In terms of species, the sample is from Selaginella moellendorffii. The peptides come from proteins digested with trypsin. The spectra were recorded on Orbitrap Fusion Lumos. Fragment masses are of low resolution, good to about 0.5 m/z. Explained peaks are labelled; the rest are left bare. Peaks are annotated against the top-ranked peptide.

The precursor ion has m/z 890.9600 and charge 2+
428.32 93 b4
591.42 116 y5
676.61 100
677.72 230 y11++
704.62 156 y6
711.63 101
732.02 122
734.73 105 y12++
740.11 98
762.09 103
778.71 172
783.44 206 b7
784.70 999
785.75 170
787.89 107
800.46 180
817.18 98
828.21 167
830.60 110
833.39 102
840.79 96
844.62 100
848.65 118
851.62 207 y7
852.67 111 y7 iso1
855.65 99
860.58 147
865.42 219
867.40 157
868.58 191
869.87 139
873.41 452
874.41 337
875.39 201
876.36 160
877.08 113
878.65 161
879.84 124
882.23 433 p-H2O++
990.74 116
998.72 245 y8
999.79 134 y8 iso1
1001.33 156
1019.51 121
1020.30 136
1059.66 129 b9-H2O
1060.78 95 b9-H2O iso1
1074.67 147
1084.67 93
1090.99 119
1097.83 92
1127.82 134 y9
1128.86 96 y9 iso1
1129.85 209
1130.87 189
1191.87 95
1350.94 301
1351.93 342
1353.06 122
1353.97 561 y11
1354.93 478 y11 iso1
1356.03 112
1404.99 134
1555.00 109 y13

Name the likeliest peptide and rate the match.
LLSNPEEFFLETVSR
Confidence: 99%

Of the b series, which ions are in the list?
b4 and b7.

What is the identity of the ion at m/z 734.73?
m/z 734.73 is y12++: the last 12 residues (NPEEFFLETVSR), charge 2+.

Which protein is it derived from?
Lipoxygenase (LOX11, D8R2L3), residues 730 to 744.

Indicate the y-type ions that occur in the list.
y5, y6, y7, y8, y9, y11, y12 and y13.